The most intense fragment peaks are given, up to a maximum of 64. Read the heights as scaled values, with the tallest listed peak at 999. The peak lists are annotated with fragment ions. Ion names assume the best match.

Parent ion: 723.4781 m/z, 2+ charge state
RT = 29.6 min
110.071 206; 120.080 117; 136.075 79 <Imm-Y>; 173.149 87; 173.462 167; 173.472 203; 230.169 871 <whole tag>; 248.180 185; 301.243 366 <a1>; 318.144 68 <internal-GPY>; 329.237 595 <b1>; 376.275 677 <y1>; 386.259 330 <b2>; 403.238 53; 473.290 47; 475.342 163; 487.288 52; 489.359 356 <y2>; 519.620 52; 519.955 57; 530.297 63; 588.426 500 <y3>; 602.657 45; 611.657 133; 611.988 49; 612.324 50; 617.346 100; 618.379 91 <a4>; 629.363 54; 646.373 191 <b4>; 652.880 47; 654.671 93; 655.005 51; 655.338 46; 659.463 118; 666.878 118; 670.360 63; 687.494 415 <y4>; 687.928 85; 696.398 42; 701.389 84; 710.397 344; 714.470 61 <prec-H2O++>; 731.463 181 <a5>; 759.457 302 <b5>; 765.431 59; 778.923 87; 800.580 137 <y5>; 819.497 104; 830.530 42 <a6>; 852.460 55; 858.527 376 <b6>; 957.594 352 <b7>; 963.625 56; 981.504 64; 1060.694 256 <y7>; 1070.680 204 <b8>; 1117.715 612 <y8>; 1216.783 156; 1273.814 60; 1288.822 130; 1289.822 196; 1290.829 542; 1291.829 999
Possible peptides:
1. [TMT6plex]-VGPYIVVLK[TMT6plex] (prob. 0.99)
Mods: a TMT 6/10/11-plex tag on the N-terminus and a TMT 6/10/11-plex tag on K9; Elemental formula: C65[13C]8H122N12[15N]2O15; Precursor error: -0.5 ppm; Explained intensity: 56%; Protein match: Orotidine 5'-phosphate decarboxylase (CTHT_0006880, G0RYJ1); Residues whose order the peaks leave open: P3-Y4

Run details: The sample was prepared from Thermochaetoides thermophila. Proteolysis was carried out with trypsin. MS2 spectra: HCD, acquired on Q Exactive Plus.